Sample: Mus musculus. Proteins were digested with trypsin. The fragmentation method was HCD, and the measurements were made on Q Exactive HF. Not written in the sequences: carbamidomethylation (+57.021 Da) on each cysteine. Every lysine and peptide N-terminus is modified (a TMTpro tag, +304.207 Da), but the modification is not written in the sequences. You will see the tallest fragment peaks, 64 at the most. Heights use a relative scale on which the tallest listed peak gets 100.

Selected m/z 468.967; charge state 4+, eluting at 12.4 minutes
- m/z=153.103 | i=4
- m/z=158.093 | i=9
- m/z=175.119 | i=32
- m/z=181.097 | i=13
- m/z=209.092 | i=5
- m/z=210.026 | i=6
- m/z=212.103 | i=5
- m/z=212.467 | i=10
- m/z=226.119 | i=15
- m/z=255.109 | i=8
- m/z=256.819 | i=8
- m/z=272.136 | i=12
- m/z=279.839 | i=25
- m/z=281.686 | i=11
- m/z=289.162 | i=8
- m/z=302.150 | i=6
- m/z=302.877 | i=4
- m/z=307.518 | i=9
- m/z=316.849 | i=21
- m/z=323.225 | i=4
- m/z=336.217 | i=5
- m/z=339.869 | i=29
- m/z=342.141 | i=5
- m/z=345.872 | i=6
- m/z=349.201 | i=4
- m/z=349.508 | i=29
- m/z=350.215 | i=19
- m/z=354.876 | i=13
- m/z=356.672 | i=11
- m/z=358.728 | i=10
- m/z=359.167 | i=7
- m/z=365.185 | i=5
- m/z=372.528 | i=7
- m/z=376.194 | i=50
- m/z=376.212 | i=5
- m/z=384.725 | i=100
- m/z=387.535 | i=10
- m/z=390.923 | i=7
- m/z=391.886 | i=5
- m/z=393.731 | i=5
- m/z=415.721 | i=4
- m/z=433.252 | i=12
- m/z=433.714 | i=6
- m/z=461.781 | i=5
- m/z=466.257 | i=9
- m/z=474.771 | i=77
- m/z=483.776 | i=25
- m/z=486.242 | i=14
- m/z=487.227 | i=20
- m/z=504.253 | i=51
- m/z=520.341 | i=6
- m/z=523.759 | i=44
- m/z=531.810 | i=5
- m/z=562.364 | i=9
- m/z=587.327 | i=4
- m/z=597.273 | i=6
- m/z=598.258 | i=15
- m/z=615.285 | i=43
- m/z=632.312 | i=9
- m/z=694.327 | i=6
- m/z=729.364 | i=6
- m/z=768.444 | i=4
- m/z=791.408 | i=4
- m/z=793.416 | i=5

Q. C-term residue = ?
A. It is arginine (R).

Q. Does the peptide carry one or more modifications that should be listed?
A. Yes, as follows: phosphorylation on S4 and phosphorylation on T6.

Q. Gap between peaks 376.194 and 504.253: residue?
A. Peak-to-peak difference 128.059; matches glutamine (Q), residue mass 128.059.

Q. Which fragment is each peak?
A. 158.093 = y1-NH3, 175.119 = y1, 226.119 = internal PQ, 272.136 = y2-NH3, 281.686 = b2^2+, 289.162 = y2, 350.215 = b3^2+, 356.672 = y6-NH3^2+, 359.167 = y3-NH3, 365.185 = y6^2+, 376.194 = y3, 384.725 = b4-H3PO4^2+, 433.252 = b5-H3PO4^2+, 433.714 = b4^2+, 486.242 = y4-H2O, 487.227 = y4-NH3, 504.253 = y4, 523.759 = b6-H3PO4^2+, 562.364 = b2, 615.285 = y5-NH3, 632.312 = y5, 729.364 = y6, 768.444 = b4-H3PO4

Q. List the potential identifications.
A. TRHS(ph)PT(ph)PQQSNR
Confidence in the match: 99%

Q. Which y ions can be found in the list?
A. y1, y2, y3, y4, y5 and y6.

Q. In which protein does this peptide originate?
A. Serine/arginine repetitive matrix protein 1 (Srrm1, Q52KI8), residues 409 to 420.

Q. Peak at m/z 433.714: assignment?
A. m/z: 433.714 | Ion: b4^2+ | Description: the first 4 residues (TRHS), charge 2+

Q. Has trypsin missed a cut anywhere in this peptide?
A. missed=1; after R2.